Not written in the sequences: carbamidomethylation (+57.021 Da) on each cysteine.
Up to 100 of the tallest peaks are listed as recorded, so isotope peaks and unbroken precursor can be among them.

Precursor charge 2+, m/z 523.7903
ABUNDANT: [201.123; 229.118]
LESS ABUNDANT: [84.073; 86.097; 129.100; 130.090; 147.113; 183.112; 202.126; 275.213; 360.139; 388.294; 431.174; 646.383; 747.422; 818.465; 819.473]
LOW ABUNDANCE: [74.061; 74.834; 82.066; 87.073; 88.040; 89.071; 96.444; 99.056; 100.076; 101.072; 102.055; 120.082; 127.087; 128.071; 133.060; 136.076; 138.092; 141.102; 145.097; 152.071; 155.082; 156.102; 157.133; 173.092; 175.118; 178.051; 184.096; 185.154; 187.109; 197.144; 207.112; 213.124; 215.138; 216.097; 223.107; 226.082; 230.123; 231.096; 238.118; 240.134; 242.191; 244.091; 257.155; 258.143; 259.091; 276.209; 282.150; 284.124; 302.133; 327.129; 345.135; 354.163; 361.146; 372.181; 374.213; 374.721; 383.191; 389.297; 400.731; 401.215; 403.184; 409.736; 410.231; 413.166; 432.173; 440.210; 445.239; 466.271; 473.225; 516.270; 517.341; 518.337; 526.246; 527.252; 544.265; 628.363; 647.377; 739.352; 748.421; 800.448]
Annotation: y1 (147.113); y2 (275.213); y3 (388.294); y4 (517.341); y5 (646.383); y6 (747.422); y6++ (374.213); y7 (818.465); y7++ (409.736); y8++ (466.271); b2 (229.118); y5-H2O (628.363); y7-H2O (800.448); y7-H2O++ (400.731); y7-NH3++ (401.215); b3-H2O (282.150); b4-H2O (383.191); a1 (88.040); a2 (201.123); int AT-CO (145.097); int AT-H2O (155.082); int AT (173.092); int TE (231.096); int EE (259.091); int TEE (360.139); int EEI (372.181); int TEEI (473.225); T immonium (74.061); L/I immonium (86.097); E immonium (102.055); a2 13C (202.126); b2 13C (230.123); int TEE 13C (361.146); y3 13C (389.297); y6 13C (748.421); y7 13C (819.473)
Leading candidate: DLATEEIKK
P(correct): 0.99
Alternative assignments: none close
Mods: none; Calculated mass: 1045.5655 Da; Precursor mass error: +0.5 ppm; Bonds covered: 8 of 8; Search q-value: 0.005; Protein match: Phosphate-specific transport system accessory protein PhoU (SPD_1227, A0A0H2ZMB2); Residues: 166-174

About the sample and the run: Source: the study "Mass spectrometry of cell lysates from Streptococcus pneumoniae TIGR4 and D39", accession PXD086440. Species listed for the study: Streptococcus pneumoniae TIGR4 and Streptococcus pneumoniae D39. Sample details: strain: TIGR4; genotype: wild type; material: cell lysate; extract: size-exclusion fractions 4-5, >10 kDa, SDS-PAGE band. Protease: trypsin. The instrument used was Q Exactive HF.